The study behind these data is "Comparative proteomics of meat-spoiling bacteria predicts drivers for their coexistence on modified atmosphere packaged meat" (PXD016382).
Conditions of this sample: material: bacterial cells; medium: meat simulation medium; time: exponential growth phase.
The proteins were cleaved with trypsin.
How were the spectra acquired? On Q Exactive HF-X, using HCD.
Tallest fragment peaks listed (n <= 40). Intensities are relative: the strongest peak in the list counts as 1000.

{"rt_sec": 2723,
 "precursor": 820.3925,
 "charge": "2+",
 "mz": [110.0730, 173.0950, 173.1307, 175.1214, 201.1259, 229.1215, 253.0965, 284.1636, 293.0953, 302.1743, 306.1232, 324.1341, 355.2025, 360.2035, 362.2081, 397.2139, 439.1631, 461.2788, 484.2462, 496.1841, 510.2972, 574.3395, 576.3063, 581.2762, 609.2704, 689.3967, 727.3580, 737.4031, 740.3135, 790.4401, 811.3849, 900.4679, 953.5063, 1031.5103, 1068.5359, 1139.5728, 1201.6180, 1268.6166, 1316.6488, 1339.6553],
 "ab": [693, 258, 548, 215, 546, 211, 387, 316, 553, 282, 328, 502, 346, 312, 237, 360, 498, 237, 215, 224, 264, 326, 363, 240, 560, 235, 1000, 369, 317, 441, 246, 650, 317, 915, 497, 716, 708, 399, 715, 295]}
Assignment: GEHDGLMYYTIGQR - 0.99
PTMs: none | Formula: C71H106N20O23S | Calculated monoisotopic mass: 1638.7460 Da | Mass error: +14.9 ppm | Bond coverage: 10 of 13 | Protein match: tRNA-specific 2-thiouridylase MnmA (mnmA, A0AAW9K9J1) | Location: 236-249 | Protein's organism: Carnobacterium maltaromaticum | Precursor neutral mass: 1638.770 Da
Annotation:
  727.36 y12 2+
  1031.51 y8
  1316.65 y11
  1201.62 y10
  110.07 H immonium
  900.47 y7
  609.27 b6
  324.13 b3
  439.16 b4
  253.10 int(HD)
  737.40 y6
  306.12 b3-H2O
  574.34 y5
  740.31 b7
  360.20 y3
  811.38 precursor-H2O 2+
  581.28 a6
  496.18 b5
  175.12 y1
Apparently also in the isolation window: SLTAEADYTIDVQSK, charge 2, m/z 820.91; its peaks: b2 201.13, b3 302.17, y3 362.21, y4 461.28, y5 576.31, y7 790.44, y8 953.51, y9 1068.54, y10 1139.57, y11 1268.62, y12 1339.66